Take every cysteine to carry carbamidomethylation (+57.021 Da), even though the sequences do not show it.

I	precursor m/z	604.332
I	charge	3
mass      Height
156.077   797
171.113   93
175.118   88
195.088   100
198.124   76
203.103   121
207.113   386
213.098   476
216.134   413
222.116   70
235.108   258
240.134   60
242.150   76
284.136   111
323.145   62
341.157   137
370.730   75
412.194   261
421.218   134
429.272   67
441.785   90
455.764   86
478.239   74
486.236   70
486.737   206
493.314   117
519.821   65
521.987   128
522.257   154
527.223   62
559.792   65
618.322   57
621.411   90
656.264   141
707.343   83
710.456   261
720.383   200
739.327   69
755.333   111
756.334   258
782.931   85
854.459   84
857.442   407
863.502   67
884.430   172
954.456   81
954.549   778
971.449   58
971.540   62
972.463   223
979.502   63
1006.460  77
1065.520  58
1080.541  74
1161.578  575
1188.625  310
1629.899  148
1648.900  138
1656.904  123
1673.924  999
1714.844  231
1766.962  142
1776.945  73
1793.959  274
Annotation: y1 +H 156.077, y7 857.442, y8 +D 972.463, y8²⁺ 486.737, b6²⁺ 370.730, b8 +VD 954.549, y8-H2O 954.456, y13-NH3²⁺ 782.931
Leading candidate: TQRVVRVDGKVRTCH, highly likely
PTMs: only the fixed ones
Chemical formula: C74H131N29O22S
Theoretical neutral mass: 1809.9744 Da
Matched intensity: 23%
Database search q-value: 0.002
Order not shown by the fragments: T1-R6, G9-C14

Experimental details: Organism(s): Caenorhabditis elegans. Recorded for this sample: strain: syp-4::ha(ie29); gfp::cosa-1(meIs8); genotype: HA-tagged SYP-4, GFP-tagged COSA-1; material: meiotic nuclei from germline; time: young adult (48 hours after L1); medium: peptone-enriched nematode growth medium with E. coli OP50; treatment: bait: anti-HA antibody (SYP-4::HA); extract: anti-HA immunoprecipitation, in-gel digestion. Enzyme used for proteolysis: chymotrypsin.